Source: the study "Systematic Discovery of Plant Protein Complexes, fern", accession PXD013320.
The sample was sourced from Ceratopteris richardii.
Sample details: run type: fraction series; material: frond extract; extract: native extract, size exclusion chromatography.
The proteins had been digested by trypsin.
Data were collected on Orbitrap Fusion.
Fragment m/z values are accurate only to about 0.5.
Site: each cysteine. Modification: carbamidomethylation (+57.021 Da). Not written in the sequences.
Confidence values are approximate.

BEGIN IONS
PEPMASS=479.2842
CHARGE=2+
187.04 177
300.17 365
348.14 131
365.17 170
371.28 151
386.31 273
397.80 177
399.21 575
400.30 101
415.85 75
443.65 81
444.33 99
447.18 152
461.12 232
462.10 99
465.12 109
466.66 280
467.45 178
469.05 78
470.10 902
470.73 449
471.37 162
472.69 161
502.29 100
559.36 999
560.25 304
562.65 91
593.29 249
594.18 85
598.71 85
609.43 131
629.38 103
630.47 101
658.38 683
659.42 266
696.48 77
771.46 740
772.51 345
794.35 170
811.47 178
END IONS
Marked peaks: {"y4": 502.29, "y5": 559.36, "y6": 658.38, "y7": 771.46, "y7(2+)": 386.31, "b2": 187.04, "b3": 300.17, "b4": 399.21, "b8": 811.47, "precursor-H2O(2+)": 470.10, "b4 13C": 400.30, "y5 13C": 560.25, "y6 13C": 659.42, "y7 13C": 772.51}
Candidate sequences:
1. GELVGEILK (0.99)
PTMs: none; Calculated monoisotopic mass: 956.5542 Da; Precursor mass error: -0.4 ppm; Explained intensity: 61%; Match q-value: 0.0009; Protein's organism: Ceratopteris richardii